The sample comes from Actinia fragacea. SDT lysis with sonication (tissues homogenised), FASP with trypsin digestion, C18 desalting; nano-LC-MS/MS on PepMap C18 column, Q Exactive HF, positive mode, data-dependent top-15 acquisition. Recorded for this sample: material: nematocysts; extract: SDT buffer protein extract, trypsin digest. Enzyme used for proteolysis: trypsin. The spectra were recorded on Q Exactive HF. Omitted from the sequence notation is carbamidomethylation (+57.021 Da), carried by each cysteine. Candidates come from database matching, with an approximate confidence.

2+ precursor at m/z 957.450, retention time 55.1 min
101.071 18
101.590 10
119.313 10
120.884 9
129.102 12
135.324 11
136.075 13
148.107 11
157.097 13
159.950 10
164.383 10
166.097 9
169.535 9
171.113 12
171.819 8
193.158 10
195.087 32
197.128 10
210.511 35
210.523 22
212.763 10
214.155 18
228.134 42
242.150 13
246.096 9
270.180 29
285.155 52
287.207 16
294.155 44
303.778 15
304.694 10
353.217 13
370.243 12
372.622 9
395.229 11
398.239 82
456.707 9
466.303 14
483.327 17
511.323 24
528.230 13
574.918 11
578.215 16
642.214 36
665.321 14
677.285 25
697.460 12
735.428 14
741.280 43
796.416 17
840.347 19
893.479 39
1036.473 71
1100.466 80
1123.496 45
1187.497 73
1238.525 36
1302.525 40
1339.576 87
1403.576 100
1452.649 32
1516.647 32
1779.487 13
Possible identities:
1) IGVQITDSPYVVCCM[+15.9949]R (99%)
Monoisotopic mass: 1912.8845 Da
Matched intensity: 70%
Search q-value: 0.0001
Protein: phosphoenolpyruvate carboxykinase (GTP) (LOC116303070, A0A6P8IMW7)
Observed mass: 1912.885 Da
Stretches of unproven order: I1-G2, P9-Y10, C13-R16
Peaks accounted for:
- 101.071: imm(Q)
- 129.102: int(GV-28)
- 136.075: imm(Y)
- 157.097: int(GV)
- 171.113: b2
- 214.155: int(QI-28)
- 228.134: int(VQ)
- 242.150: int(QI)
- 270.180: b3
- 285.155: int(GVQ)
- 370.243: a4
- 398.239: b4
- 483.327: a5
- 511.323: b5
- 578.215: y4-64
- 642.214: y4
- 677.285: y5-64
- 741.280: y5
- 796.416: b8-18
- 840.347: y6
- 1036.473: y8-64
- 1100.466: y8
- 1123.496: y9-64
- 1187.497: y9
- 1238.525: y10-64
- 1302.525: y10
- 1339.576: y11-64
- 1403.576: y11
- 1452.649: y12-64
- 1516.647: y12